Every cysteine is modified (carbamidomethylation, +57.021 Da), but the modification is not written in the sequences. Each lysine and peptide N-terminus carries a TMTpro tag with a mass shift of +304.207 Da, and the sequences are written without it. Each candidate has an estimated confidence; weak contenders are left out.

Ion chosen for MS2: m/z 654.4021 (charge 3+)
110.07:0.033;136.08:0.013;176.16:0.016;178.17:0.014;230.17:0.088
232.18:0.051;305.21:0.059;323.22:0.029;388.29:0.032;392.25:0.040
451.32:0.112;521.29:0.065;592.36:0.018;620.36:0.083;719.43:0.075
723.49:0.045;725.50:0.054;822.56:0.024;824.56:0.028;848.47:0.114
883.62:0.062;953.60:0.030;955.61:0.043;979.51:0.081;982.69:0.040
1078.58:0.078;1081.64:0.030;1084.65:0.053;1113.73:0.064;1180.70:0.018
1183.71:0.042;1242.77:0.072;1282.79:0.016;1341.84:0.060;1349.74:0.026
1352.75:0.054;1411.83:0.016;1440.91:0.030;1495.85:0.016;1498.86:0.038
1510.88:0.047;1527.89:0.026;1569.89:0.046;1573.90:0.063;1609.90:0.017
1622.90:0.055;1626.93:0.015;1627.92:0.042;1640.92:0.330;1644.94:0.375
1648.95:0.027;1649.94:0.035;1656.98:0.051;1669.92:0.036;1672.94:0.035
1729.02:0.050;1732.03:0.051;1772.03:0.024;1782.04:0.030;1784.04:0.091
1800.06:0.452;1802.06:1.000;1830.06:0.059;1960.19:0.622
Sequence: SEVVEMVKK
Assignment confidence: 0.99
Mods: only the fixed ones
Elemental formula: C69[13C]21H156N14[15N]6O24S
Monoisotopic mass: 1960.1849 Da
Error: -0.2 ppm
Share of listed intensity explained: 20%
Cleavages seen: 8 of 8
Protein: Phospholipid-transporting ATPase (Atp8a1, A0A8I5ZKC1)
Measured neutral mass: 1960.184 Da
Residues the ladder does not order: none
Annotated peaks: 305.21 = tag ion, 392.25 = b1, 451.32 = y1, 521.29 = b2, 592.36 = a3, 620.36 = b3, 719.43 = b4, 848.47 = b5, 883.62 = y2, 979.51 = b6, 982.69 = y3, 1078.58 = b7, 1113.73 = y4, 1242.77 = y5, 1341.84 = y6, 1440.91 = y7, 1510.88 = b8

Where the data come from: Source organism: Rattus norvegicus. Recorded for this sample: material: hippocampus; time: aged (70 weeks old at start); tmt mix: ethanol gavage and water gavage rats; fraction: 8. enzyme=trypsin. The mass spectrometer used for acquisition was Q Exactive HF.